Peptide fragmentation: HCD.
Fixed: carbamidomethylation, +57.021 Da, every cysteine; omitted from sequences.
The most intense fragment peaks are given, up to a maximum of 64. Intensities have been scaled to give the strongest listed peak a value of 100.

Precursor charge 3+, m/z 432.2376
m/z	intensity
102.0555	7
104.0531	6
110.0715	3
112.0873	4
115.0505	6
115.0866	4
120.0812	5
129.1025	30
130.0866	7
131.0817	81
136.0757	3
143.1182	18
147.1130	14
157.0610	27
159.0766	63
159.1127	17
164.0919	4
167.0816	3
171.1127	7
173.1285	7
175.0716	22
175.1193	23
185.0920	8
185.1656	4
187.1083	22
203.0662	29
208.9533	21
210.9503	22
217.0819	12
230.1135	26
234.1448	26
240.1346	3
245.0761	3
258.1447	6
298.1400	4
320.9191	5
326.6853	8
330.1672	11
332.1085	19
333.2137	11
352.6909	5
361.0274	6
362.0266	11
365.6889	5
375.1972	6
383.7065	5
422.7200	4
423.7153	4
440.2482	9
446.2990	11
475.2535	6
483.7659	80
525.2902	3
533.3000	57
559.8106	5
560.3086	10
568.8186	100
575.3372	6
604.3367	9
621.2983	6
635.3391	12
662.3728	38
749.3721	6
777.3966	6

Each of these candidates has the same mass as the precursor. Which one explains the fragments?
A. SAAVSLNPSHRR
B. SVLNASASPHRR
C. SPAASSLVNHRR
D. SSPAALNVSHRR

The answer is A, SAAVSLNPSHRR. Matched b and y ions: 10 for A, 4 for B, 3 for C and 3 for D.

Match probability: 0.99
Interpreted peaks: 110.07 [H immonium]; 112.09 [R-NH3 immonium]; 131.08 [a2]; 143.12 [AV-CO internal]; 159.08 [b2]; 159.11 [VS-CO internal]; 167.08 [PS-H2O internal]; 171.11 [AV internal]; 175.12 [y1]; 185.09 [PS internal]; 187.11 [VS internal]; 230.11 [b3]; 240.13 [AVS-H2O internal]; 258.14 [AVS internal]; 326.69 [y5 2+]; 375.20 [y6-NH3 2+]; 383.71 [y6 2+]; 440.25 [y7 2+]; 475.25 [y8-NH3 2+]; 483.77 [y8 2+]; 533.30 [y9 2+]; 559.81 [y10-H2O 2+]; 560.31 [y10-NH3 2+]; 568.82 [y10 2+]; 604.34 [y11 2+]; 635.34 [y5-NH3]